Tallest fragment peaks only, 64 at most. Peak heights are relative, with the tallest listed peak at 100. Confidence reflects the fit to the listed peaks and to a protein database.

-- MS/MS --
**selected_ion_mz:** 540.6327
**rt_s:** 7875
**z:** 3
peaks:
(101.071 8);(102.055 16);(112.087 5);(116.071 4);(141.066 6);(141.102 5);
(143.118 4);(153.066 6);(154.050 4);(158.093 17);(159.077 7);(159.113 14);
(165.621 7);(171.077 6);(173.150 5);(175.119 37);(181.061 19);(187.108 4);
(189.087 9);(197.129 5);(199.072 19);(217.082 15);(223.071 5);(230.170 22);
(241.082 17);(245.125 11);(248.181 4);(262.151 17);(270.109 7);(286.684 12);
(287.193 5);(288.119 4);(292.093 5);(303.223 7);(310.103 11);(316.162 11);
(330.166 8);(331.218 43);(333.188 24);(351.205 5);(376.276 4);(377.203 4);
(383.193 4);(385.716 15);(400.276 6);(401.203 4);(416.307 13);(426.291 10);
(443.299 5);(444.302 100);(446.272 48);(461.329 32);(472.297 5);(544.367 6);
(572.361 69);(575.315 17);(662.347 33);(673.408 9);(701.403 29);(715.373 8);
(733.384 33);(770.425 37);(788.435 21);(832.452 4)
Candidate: (+229.16)-TLQESVASELASR (99%)
Formula: C65[13C]4H119N18[15N]O25; Calculated monoisotopic mass: 1618.8729 Da; Precursor error: +2.1 ppm; From protein: F-ATPase gamma subunit (ATPase, R1DKU4); Position in protein: 303-315; Precursor neutral mass: 1618.876 Da; Order not fixed by the main ion series: none
Ions assigned: 101.071 [Imm-Q]; 102.055 [Imm-E]; 112.087 [Imm-R-NH3]; 141.066 [internal-AS-H2O]; 158.093 [y1-NH3]; 159.077 [internal-AS]; 159.113 [internal-SV-CO]; 175.119 [y1]; 187.108 [internal-SV]; 189.087 [internal-ES-CO]; 199.072 [internal-ES-H2O]; 217.082 [internal-ES]; 230.170 [intact tag]; 245.125 [y2-NH3]; 262.151 [y2]; 270.109 [internal-ASE-H2O]; 288.119 [internal-ASE]; 303.223 [a1]; 316.162 [y3-NH3]; 330.166 [internal-SEL]; 331.218 [b1]; 333.188 [y3]; 401.203 [internal-ASEL]; 416.307 [a2]; 426.291 [b2-H2O]; 444.302 [b2]; 446.272 [y4]; 544.367 [a3]; 572.361 [b3]; 575.315 [y5]; 662.347 [y6]; 673.408 [a4]; 701.403 [b4]; 715.373 [y7-H2O]; 733.384 [y7]; 770.425 [b5-H2O]; 788.435 [b5]; 832.452 [y8]

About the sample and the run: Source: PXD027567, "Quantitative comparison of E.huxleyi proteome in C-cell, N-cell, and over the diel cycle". Species of origin: Emiliania huxleyi. The protease used was trypsin. Acquisition details: instrument Q Exactive HF, fragmentation HCD.